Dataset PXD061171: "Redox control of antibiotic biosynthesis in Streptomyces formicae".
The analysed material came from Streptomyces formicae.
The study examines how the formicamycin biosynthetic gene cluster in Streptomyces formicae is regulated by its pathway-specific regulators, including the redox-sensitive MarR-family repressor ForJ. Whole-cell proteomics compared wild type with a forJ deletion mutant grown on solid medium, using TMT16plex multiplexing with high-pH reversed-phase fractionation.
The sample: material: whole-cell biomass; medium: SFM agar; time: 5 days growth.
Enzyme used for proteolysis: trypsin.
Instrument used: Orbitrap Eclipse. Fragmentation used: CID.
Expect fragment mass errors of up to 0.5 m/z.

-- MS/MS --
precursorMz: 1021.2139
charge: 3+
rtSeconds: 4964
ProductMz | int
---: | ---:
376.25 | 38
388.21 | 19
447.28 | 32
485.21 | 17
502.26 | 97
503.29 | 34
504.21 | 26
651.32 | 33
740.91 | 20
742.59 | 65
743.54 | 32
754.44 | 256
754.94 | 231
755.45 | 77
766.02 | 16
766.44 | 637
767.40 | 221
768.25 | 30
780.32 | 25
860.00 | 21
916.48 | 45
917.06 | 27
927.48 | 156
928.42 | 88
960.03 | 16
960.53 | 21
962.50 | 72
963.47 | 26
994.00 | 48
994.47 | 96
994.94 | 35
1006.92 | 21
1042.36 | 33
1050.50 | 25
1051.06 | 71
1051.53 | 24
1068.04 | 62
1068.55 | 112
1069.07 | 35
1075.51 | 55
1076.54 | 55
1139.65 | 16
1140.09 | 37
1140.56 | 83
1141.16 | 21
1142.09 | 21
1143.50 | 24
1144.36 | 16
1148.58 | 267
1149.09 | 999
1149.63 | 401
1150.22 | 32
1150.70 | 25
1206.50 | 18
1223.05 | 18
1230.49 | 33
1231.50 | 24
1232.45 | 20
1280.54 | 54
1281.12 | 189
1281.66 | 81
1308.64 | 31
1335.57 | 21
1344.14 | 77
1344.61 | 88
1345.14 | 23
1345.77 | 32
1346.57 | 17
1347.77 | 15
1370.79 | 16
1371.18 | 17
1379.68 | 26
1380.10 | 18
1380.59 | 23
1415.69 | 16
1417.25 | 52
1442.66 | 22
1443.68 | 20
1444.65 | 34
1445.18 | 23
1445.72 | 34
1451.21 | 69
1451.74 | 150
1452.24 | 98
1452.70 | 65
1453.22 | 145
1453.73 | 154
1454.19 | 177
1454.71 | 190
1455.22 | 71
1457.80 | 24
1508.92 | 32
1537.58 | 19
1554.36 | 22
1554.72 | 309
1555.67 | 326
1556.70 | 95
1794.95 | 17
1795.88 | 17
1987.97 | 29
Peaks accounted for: y4 at 502.26, y6 at 780.32, y7 at 927.48, y9 at 1143.50, y10 at 1230.49, y11 at 1344.61, y12 at 1457.80, y13 at 1554.72, y14 2+ at 994.47, y15 2+ at 1050.50, y17 2+ at 1149.09, b1 at 376.25, b2 at 447.28, b4 at 651.32, b5 at 766.44, b7 at 962.50, b8 at 1075.51, b9 2+ at 754.44, b12 2+ at 916.48, b15 2+ at 1068.55, b18 2+ at 1281.12, y4 iso1 at 503.29, b5 iso1 at 767.40, y7 iso1 at 928.42, b7 iso1 at 963.47, y9 iso1 at 1144.36, y10 iso1 at 1231.50, y13 iso1 at 1555.67
Shortlist: {"(+304.21)-AAGFDPVIK(+304.21)PLNSTDFYDQAQR": "99%"}
Modifications: a TMTpro tag on the N-terminus and a TMTpro tag on K9
Calculated monoisotopic mass: 3060.6166 Da
Precursor error: +1.1 ppm
Bonds covered: 14 of 21
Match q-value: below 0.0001
Protein: ABC transport protein BldKB (KY5_5222c, A0A291QEL2)